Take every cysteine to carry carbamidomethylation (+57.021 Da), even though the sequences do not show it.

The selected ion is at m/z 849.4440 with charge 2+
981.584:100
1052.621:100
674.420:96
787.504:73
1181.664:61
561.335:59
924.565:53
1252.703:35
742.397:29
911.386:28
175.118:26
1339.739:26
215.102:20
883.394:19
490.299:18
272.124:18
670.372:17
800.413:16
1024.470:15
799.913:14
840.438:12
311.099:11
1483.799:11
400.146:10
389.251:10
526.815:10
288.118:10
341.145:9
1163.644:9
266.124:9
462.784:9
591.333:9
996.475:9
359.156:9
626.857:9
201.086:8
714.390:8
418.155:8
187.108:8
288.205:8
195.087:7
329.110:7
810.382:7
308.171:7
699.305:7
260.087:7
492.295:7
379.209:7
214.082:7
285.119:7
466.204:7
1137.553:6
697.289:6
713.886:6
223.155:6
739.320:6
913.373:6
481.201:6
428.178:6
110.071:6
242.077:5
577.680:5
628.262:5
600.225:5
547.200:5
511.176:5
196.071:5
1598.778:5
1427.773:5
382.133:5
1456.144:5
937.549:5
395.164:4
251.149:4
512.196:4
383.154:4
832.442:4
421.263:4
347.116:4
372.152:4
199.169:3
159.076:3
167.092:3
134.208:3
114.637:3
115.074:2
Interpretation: VDGSSAEAGHIIATTIR 0.99
Modified residues: none
Theoretical neutral mass: 1696.8744 Da
Precursor mass error: -0.6 ppm
Intensity explained: 85%
Cleavages seen: 16 of 16
From protein: non-specific serine/threonine protein kinase (Os03g0841800, Q0DLX0)
Position in protein: 58-74
Organism: Oryza sativa
Neutral mass: 1696.873 Da
Explained peaks: 175.118 = y1 +R | 288.205 = y2 +I | 389.251 = y3 +T | 490.299 = y4 +T | 561.335 = y5 +A | 674.420 = y6 +I | 787.504 = y7 +I | 924.565 = y8 +H | 462.784 = y8^2 | 981.584 = y9 +G | 1052.621 = y10 +A | 526.815 = y10^2 | 1181.664 = y11 +E | 591.333 = y11^2 | 1252.703 = y12 +A | 626.857 = y12^2 | 1339.739 = y13 +S | 670.372 = y13^2 | 713.886 = y14^2 +S | 1483.799 = y15 +G | 742.397 = y15^2 | 799.913 = y16^2 +D | 215.102 = b2 +VD | 272.124 = b3 +G | 359.156 = b4 +S | 911.386 = b10 | 1024.470 = b11 +I | 1137.553 = b12 +I | 1163.644 = y11-H2O | 341.145 = b4-H2O | 428.178 = b5-H2O | 628.262 = b7-H2O | 187.108 = a2 | 883.394 = a10 | 996.475 = a11 | 840.438 = precursor-H2O^2 | 159.076 = int SA | 167.092 = int GH-CO | 195.087 = int GH | 201.086 = int AE | 223.155 = int HI-CO | 242.077 = int DGS-H2O | 251.149 = int HI | 260.087 = int DGS | 266.124 = int AGH | 288.118 = int SAE | 308.171 = int GHI | 379.209 = int AGHI | 395.164 = int EAGH | 110.071 = imm H | 714.390 = y14^2 13C | 800.413 = y16^2 13C

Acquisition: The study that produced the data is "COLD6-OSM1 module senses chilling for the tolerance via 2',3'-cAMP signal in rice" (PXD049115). The sample was taken from Oryza sativa. Three-leaf seedlings chilled at 4 °C for 1 h; total protein extracted, pre-cleared on protein A/G beads, immunoprecipitated with anti-GFP antibody, separated by SDS-PAGE; analysed on an Orbitrap Fusion Lumos. Recorded for this sample: material: seedling; genotype: COLD6ind-GFP transgenic; treatment: chilling 4 °C; time: 1 h chilling, three-leaf stage; extract: anti-GFP co-immunoprecipitation. Digestion of the proteins employed trypsin. The peptide ions were fragmented by HCD; the mass spectrometer was Orbitrap Fusion Lumos.